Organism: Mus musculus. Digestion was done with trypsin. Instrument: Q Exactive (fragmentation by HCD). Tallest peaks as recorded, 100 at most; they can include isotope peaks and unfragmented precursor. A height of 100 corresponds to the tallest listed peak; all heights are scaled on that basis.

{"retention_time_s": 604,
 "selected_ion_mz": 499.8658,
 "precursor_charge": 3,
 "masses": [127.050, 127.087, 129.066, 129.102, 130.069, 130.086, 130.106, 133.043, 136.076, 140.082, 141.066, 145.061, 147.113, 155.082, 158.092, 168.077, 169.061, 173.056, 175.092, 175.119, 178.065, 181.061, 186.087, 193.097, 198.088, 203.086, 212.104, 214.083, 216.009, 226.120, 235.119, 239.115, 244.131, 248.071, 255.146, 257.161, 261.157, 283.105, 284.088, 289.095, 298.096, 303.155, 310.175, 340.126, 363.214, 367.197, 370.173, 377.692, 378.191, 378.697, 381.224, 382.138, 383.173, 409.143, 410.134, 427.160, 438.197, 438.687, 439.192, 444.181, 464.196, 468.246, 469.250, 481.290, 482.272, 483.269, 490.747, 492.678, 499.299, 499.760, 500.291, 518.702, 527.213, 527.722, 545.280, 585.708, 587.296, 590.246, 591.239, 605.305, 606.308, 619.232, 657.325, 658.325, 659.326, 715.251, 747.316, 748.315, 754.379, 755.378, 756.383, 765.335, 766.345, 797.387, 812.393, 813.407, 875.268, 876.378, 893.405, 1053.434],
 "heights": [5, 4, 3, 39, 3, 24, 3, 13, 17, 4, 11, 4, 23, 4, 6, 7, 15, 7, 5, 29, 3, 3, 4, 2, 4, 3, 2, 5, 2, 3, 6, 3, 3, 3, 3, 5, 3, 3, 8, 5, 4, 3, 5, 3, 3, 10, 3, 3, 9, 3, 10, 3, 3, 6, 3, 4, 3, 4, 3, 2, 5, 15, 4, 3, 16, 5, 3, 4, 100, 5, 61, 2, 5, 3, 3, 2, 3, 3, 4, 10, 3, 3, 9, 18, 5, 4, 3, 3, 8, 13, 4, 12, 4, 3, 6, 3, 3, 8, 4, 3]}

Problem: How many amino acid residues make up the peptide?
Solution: It has 13 residues.

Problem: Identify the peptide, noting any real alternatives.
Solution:
* QGDGSC[+57.0215]QC[+57.0215]HTGYK (confidence 99%)

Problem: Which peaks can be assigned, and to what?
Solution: 129.102 y1-H2O, 130.086 y1-NH3, 130.106 y1-H2O M+1, 133.043 imm C(cam), 136.076 imm Y, 147.113 y1, 158.092 a2, 168.077 b2-H2O, 169.061 b2-NH3, 186.087 b2, 283.105 b3-H2O, 284.088 b3-NH3, 303.155 y5(2+), 310.175 y2, 340.126 b4-H2O, 367.197 y3, 383.173 y6(2+), 427.160 b5-H2O, 438.197 y7-H2O(2+), 438.687 y7-NH3(2+), 439.192 y7-NH3(2+) M+1, 468.246 y4, 469.250 y4 M+1, 518.702 y8-NH3(2+), 527.213 y8(2+), 585.708 b11-H2O(2+), 587.296 y5-H2O, 590.246 y10-H2O(2+), 605.305 y5, 606.308 y5 M+1, 715.251 b7-H2O, 747.316 y6-H2O, 748.315 y6-H2O M+1, 765.335 y6, 766.345 y6 M+1, 875.268 b8-H2O, 876.378 y7-NH3, 893.405 y7, 1053.434 y8

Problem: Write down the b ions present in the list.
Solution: b2.